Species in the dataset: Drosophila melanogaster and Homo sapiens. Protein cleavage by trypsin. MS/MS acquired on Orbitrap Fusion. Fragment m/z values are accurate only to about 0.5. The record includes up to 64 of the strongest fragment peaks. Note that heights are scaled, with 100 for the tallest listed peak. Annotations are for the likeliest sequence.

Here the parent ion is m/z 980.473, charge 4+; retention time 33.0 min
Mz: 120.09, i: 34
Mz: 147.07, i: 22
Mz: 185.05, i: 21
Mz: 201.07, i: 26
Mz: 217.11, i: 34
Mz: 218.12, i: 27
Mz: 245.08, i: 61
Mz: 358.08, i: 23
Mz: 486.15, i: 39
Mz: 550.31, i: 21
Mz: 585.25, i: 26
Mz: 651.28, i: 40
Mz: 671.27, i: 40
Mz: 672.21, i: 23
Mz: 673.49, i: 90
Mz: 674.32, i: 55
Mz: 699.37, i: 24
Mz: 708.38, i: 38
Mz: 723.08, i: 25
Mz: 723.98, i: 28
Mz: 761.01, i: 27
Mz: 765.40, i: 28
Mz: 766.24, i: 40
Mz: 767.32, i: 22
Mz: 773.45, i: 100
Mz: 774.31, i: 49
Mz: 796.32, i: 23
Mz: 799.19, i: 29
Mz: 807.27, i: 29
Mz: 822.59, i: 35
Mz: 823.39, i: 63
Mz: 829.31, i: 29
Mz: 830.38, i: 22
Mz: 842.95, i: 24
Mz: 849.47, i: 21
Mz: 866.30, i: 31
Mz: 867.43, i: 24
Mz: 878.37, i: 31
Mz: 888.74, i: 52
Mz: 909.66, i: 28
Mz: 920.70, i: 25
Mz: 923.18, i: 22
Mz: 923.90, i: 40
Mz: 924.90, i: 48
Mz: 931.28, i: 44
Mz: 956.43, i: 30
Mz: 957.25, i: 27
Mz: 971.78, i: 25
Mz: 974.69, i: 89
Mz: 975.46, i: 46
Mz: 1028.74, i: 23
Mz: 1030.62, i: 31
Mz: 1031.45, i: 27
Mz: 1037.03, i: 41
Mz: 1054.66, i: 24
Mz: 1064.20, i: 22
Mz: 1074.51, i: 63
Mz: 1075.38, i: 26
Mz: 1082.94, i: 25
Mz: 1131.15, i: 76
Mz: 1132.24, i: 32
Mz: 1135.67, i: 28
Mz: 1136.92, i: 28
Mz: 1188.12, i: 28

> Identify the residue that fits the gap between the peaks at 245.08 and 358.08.
The difference is 113.00, which corresponds to leucine or isoleucine (L/I), residue mass 113.08.

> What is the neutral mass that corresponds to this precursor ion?
In daltons, 3917.863, from (m/z − 1.00728) × 4.

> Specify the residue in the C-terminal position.
Lysine, K.

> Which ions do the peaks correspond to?
- y1, 147.07
- y11(2+), 673.49
- y12(2+), 723.08
- y15(2+), 888.74
- y17(2+), 974.69
- y19(2+), 1074.51
- y20(2+), 1131.15
- b2, 245.08
- b3, 358.08
- b13(2+), 773.45
- b18(2+), 1037.03
- y2-NH3, 201.07
- a2, 217.11
- y31(3+) or y21(2+), 1188.12
- imm F, 120.09

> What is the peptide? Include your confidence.
- MLIASC[Carbamidomethyl]QHNC[Carbamidomethyl]SNEILSITAMLSVPQC[Carbamidomethyl]FVRPNEAK, 0.99

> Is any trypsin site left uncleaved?
No, none.